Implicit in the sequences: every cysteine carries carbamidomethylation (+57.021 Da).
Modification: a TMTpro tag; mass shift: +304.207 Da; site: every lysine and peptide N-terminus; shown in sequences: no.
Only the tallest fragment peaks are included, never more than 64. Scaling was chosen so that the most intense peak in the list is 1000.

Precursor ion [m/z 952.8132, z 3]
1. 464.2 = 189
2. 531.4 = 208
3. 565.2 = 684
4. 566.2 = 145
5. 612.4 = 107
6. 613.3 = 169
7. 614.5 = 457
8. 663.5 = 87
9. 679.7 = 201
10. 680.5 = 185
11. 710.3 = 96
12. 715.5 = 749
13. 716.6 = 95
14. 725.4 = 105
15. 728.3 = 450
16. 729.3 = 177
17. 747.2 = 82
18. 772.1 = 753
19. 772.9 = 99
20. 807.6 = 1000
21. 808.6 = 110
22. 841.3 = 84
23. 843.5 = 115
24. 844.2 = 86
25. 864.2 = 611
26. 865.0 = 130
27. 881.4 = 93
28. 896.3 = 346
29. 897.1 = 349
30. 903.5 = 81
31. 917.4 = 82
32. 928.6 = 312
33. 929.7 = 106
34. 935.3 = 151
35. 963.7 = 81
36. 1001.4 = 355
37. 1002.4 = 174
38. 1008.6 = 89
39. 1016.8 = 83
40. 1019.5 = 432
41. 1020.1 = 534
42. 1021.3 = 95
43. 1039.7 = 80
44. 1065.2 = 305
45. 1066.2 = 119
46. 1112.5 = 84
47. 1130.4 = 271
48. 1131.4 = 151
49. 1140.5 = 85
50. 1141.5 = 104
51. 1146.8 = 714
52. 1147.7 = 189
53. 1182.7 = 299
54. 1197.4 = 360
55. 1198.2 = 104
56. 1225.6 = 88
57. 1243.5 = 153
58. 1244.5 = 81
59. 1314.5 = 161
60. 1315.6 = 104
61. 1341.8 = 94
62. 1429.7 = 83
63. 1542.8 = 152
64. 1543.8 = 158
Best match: IIPDQDQLMAIALECIYTCER [0.99]
Modifications: only the fixed ones
Molecular formula: C117[13C]7H203N29[15N]2O39S3
Theoretical neutral mass: 2855.4192 Da
Explained intensity: 66%
Bonds covered: 11 of 20
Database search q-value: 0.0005
Measured neutral mass: 2855.418 Da
Order not shown by the fragments: I1-I2, P3-L8, M9-A10, C19-R21
Peak assignments: 807.6: b12++, 772.1: b11++, 715.5: b10++, 1146.8: b17++, 565.2: y4+, 864.2: b13++, 614.5: b8++, 728.3: y5+, 1197.4: b18++, 1001.4: y7+, 928.6: b14++, 1065.2: b16++, 1130.4: y8+, 531.4: b2+, 464.2: y3+, 729.3: y5+ isotope, 1002.4: y7+ isotope, 1314.5: y10+, 1543.8: b11+ isotope, 1243.5: y9+, 1542.8: b11+, 1131.4: y8+ isotope, 566.2: y4+ isotope, 843.5: a5+, 725.4: b4-H2O+, 1315.6: y10+ isotope, 710.3: y5-H2O+, 1341.8: b20++ or b9-NH3+, 1008.6: b15++, 841.3: y6+, 1112.5: y8-H2O+, 1429.7: b10+, 1244.5: y9+ isotope

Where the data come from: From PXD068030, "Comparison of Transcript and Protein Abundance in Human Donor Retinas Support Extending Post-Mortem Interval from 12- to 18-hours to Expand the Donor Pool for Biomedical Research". The analysed material came from Homo sapiens. Conditions of this sample: material: retina (macular punch inferior to fovea); mixed in multiplex: post-mortem interval 12 h and 18 h, 7 donors; fraction: high pH fraction 30% acetonitrile. The sample was digested using trypsin. Which instrument and fragmentation? Orbitrap Eclipse and CID. Expect fragment mass errors of up to 0.5 m/z.